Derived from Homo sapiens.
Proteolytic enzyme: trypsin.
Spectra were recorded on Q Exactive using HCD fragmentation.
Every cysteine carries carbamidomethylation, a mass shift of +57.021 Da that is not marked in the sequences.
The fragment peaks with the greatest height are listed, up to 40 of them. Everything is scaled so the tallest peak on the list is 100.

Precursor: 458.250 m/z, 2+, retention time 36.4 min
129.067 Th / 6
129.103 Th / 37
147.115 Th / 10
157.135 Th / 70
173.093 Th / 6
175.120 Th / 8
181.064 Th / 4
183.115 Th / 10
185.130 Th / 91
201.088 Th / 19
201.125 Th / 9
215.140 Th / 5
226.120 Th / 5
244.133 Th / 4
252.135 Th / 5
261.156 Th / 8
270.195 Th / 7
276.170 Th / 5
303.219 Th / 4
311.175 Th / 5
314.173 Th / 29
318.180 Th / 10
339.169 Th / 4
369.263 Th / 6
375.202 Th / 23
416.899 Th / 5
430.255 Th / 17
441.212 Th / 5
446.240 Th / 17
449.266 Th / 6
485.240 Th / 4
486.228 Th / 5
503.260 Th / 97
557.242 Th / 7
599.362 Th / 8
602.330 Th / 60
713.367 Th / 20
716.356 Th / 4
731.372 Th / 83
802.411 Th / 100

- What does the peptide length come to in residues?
  10 residues long.

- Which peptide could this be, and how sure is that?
  IAEVGAGGNK (99%)

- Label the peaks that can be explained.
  [(129.07, "internal GA"), (129.10, "y1-H2O"), (147.12, "y1"), (157.14, "a2"), (173.09, "internal AE-CO"), (185.13, "b2"), (201.09, "internal AE"), (244.13, "y2-NH3"), (252.14, "y6++"), (261.16, "y2"), (314.17, "b3"), (318.18, "y3"), (375.20, "y4"), (446.24, "y5"), (486.23, "y6-NH3"), (503.26, "y6"), (602.33, "y7"), (713.37, "y8-H2O"), (731.37, "y8"), (802.41, "y9")]

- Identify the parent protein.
  Transcriptional activator protein Pur-alpha (PURA, Q00577), residues 88 to 97.

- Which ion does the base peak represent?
  m/z 802.411 is labelled y9, which refers to the last 9 residues (AEVGAGGNK), charge 1+.

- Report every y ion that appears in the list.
  y1, y2, y3, y4, y5, y6, y7, y8 and y9.